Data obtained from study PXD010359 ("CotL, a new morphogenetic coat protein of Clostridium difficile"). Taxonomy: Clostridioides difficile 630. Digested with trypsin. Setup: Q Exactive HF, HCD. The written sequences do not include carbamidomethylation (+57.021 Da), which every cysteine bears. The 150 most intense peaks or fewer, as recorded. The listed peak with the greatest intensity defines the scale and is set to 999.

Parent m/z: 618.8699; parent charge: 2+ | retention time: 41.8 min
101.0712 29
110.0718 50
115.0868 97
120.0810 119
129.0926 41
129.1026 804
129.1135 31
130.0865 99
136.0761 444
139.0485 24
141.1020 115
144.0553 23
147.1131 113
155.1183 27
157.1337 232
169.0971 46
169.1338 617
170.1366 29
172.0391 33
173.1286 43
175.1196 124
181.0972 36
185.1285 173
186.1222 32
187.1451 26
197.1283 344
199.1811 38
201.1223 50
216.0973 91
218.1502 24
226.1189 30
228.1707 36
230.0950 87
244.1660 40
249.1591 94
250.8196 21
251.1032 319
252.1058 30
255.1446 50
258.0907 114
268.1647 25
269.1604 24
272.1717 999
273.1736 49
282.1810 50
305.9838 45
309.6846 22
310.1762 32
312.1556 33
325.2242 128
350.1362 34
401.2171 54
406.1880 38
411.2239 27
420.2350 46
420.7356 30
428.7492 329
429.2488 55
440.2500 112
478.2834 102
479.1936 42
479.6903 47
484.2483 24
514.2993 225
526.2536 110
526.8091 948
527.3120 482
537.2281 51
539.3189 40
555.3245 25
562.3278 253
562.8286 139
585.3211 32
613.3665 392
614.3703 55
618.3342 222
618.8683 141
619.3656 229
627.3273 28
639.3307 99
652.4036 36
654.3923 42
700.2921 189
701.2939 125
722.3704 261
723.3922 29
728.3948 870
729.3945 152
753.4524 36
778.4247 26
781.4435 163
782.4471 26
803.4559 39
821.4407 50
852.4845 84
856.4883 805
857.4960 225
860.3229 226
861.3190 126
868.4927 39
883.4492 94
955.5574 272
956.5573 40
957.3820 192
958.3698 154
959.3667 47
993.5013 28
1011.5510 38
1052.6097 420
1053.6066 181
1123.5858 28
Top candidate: IAPVKDVIEPR (prob. 0.99)
PTMs: none; Elemental formula: C56H97N15O16; Calculated mass: 1235.7238 Da; Explained intensity: 60%; Backbone bonds with an ion: 10 of 10; Source protein: Glycine/sarcosine/betaine reductase complex,protein B, alpha and beta subunits (CD630_17400, Q186U8); Species: Clostridioides difficile; Observed mass: 1235.725 Da
Annotated peaks: Imm-R at 129.1135; internal-AP-CO at 141.1020; a2 at 157.1337; internal-AP at 169.0971; internal-PV-CO at 169.1338; internal-PV-CO iso1 at 170.1366; y1 at 175.1196; b2 at 185.1285; internal-PV at 197.1283; internal-VK at 228.1707; y2-NH3 at 255.1446; internal-APV at 268.1647; y2 at 272.1717; y2 iso1 at 273.1736; b3 at 282.1810; internal-PVK at 325.2242; y3 at 401.2171; y7-NH3++ at 420.2350; y7-NH3++ iso1 at 420.7356; y7++ at 428.7492; y7++ iso1 at 429.2488; internal-PVKD at 440.2500; y8++ at 478.2834; y4 at 514.2993; y9++ at 526.8091; y9++ iso1 at 527.3120; internal-PVKDV at 539.3189; y10++ at 562.3278; y10++ iso1 at 562.8286; y5 at 613.3665; y5 iso1 at 614.3703; precursor++ at 618.8683; internal-PVKDVI at 652.4036; y6 at 728.3948; y6 iso1 at 729.3945; y7 at 856.4883; y7 iso1 at 857.4960; y8 at 955.5574; y8 iso1 at 956.5573; y9 at 1052.6097; y9 iso1 at 1053.6066
Probable second peptide in the scan: LSSQVPVDYTK [z=2] - y1 at 147.1131; b2 at 201.1223; y3 at 411.2239; y4 at 526.2536; y6 at 722.3704; y7 at 821.4407